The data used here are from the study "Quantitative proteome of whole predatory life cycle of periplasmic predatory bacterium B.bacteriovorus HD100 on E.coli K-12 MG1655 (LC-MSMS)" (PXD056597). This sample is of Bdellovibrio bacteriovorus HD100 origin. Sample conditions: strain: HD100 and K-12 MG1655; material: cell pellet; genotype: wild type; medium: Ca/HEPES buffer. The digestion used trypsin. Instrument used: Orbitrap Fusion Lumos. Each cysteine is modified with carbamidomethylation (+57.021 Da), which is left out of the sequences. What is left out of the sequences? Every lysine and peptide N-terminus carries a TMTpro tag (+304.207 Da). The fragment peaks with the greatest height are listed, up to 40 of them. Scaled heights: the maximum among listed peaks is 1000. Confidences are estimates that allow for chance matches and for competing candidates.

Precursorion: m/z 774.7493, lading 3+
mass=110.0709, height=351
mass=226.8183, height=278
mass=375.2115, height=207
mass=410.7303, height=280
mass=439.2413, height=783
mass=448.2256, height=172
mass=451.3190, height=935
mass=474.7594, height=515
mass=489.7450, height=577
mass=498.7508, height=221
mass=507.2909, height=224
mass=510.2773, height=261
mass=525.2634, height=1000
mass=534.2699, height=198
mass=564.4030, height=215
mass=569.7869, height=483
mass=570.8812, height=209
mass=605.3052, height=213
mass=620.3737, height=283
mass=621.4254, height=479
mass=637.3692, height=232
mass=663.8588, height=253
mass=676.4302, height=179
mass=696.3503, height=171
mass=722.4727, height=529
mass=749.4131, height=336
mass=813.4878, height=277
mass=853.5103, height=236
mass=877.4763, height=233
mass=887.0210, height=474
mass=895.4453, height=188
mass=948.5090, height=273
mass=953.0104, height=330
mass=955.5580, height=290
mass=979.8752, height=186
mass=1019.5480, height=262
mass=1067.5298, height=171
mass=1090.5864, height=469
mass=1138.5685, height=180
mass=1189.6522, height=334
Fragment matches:
m/z 451.3190: y1
m/z 564.4030: y2
m/z 621.4254: y3
m/z 722.4727: y4
m/z 853.5103: y5
m/z 696.3503: b3
m/z 895.4453: b5
m/z 1067.5298: b7
m/z 1138.5685: b8
Match: FEDQATAAAM(ox)LMTGIK, probability 0.95
Calculated monoisotopic mass: 2321.2256 Da; Explained intensity: 23%; Backbone bonds with an ion: 9 of 15; Protein match: ATP synthase subunit beta (atpD, Q6MGM7); Position in protein: 122-137